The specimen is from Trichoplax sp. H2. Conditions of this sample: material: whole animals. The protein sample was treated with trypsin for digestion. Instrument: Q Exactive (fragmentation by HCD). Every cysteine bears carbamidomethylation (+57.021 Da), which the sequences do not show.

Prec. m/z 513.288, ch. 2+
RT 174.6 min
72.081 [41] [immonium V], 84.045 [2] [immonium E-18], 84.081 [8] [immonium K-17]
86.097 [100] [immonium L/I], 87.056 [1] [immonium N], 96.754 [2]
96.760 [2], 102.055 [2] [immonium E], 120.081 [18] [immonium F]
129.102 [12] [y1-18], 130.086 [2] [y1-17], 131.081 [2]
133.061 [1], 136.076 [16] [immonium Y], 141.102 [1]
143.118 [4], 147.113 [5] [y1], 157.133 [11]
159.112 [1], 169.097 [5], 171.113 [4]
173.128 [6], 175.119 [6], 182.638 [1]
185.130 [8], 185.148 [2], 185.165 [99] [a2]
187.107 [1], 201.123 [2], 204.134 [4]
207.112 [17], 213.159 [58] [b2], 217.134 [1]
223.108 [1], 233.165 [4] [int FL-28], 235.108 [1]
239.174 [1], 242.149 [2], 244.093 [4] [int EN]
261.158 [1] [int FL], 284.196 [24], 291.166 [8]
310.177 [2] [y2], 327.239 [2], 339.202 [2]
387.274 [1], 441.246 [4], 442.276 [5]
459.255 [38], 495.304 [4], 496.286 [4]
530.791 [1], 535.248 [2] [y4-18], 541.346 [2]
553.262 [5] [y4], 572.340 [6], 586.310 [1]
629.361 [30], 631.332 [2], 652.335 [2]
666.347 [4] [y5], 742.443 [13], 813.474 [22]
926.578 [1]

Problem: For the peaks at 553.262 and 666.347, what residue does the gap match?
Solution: The gap is 113.085, which matches leucine or isoleucine (L/I), residue mass 113.084.

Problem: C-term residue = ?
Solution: Lysine, symbol K.

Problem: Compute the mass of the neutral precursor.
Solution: 1024.561 Da [(m/z − 1.00728) × 2].

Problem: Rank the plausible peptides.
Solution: IVFLENYK, 0.95
Probably co-isolated: VLALGLPASGK, charge 2, m/z 513.32; its peaks: 204.134 (y2), 284.196 (b3), 291.166 (y3), 459.255 (y5), 572.340 (y6), 629.361 (y7), 742.443 (y8)